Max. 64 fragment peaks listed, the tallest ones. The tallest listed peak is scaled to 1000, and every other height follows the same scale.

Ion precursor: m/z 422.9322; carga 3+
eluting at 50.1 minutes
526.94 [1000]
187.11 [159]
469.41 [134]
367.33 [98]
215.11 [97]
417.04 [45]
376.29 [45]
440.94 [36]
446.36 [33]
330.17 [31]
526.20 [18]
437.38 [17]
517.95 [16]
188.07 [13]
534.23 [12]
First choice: TLDGFK(tmt)K(tmt)
Estimated confidence: 99%
Competing matches: none
Monoisotopic mass: 1265.7749 Da; Share of listed intensity explained: 96%; Cleavages seen: 5 of 6; Protein: Protein disulfide-isomerase (P4HB, P07237); Position in protein: 462-468; Species: Homo sapiens; Measured neutral mass: 1265.775 Da
Ions assigned:
  187.11 a2+
  215.11 b2+
  330.17 b3+
  367.33 y2++
  376.29 y1+
  417.04 precursor-H2O+++
  440.94 y3++
  446.36 b6++
  469.41 y4++
  526.94 y5++
  534.23 b5+

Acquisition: This one is from Homo sapiens. Recorded for this sample: strain: SH-SY5Y; material: cell lysate; extract: streptavidin enrichment of probe-labelled proteins. Protein cleavage by trypsin. Peptides were fragmented with CID and the spectra were recorded on Orbitrap Fusion Lumos. Fragments were measured at unit resolution, so match them within 0.5 m/z.